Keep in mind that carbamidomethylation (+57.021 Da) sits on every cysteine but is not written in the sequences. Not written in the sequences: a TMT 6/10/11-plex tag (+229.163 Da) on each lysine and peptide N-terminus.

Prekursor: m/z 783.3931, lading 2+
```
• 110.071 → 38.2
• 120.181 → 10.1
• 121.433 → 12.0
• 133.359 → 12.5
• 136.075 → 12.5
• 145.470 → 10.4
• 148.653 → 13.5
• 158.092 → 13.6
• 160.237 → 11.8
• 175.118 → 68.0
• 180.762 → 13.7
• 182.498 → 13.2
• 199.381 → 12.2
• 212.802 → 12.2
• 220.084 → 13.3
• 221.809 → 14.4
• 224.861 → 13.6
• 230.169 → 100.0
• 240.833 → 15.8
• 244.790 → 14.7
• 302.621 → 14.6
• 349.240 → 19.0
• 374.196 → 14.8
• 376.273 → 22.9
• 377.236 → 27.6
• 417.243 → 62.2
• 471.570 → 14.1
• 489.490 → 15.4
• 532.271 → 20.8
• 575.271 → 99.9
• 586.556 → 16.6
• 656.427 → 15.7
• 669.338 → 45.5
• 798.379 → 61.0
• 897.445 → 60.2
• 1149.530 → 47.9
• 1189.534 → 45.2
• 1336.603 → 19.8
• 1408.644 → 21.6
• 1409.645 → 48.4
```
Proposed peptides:
1. FYEEVHDLER | 0.99
Molecular formula: C68[13C]4H105N16[15N]O22
Calculated monoisotopic mass: 1564.7725 Da
Precursor mass error: -0.5 ppm
Matched intensity: 65%
Backbone bonds with an ion: 7 of 9
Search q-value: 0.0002
Measured neutral mass: 1564.772 Da
Order not shown by the fragments: Y2-E3, L8-E9
Fragment assignments: 110.071 = imm H; 136.075 = imm Y; 158.092 = y1-NH3; 175.118 = y1; 230.169 = intact tag; 349.240 = a1; 377.236 = b1; 417.243 = y3; 532.271 = y4; 575.271 = b7^2; 669.338 = b3; 798.379 = b4; 897.445 = b5; 1149.530 = b7; 1189.534 = y9

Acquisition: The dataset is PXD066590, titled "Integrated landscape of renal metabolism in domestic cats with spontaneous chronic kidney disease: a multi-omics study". This one is from Felis catus. Sample details: material: kidney cortex. Proteins were digested with trypsin. Run on Orbitrap Fusion Lumos.